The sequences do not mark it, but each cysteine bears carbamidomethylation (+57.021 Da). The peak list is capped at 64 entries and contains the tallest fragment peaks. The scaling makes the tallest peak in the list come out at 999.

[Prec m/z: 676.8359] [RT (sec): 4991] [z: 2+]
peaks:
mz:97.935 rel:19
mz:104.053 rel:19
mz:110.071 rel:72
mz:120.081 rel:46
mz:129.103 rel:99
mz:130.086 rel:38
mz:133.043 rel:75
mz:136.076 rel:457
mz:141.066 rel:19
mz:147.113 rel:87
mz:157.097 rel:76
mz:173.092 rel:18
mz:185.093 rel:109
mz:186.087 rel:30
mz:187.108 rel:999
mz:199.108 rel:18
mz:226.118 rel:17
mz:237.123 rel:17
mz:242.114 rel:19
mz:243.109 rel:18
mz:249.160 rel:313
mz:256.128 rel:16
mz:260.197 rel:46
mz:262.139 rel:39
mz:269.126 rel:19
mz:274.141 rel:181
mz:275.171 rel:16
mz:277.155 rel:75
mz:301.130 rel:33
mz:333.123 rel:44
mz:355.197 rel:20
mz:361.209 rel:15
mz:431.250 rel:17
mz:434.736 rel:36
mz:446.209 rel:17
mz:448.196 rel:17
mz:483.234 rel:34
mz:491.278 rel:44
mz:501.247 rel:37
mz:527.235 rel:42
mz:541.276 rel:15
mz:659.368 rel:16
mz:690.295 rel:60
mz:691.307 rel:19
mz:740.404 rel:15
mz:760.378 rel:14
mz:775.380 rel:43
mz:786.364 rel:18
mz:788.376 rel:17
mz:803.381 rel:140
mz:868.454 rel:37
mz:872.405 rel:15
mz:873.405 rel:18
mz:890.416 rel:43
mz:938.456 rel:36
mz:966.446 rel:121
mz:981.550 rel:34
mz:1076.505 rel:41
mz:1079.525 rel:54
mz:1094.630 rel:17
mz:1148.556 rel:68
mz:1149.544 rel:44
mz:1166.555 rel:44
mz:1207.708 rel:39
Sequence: YLNQFHYISPA (firm)
Modifications: none; Monoisotopic mass: 1351.6561 Da; Precursor mass error: +0.9 ppm; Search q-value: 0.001; Measured neutral mass: 1351.657 Da; Cleavage: one end was not made by the enzyme
Ion assignments: 187.108 = y2, 136.076 = immonium Y, 249.160 = a2, 274.141 = y3, 803.381 = b6, 966.446 = b7, 185.093 = int SP, 157.097 = int SP-28, 277.155 = b2, 110.071 = immonium H, 1148.556 = b9-18, 1079.525 = b8, 120.081 = immonium F, 1149.544 = b9-17, 1166.555 = b9, 527.235 = int NQFH, 1076.505 = y9, 501.247 = b4-18, 938.456 = a7, 301.130 = int HY, 243.109 = int NQ, 786.364 = b6-17, 448.196 = int FHY, 256.128 = y3-18

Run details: Sample origin: Nematostella vectensis. The protease used was trypsin. Which instrument and fragmentation? Q Exactive and HCD.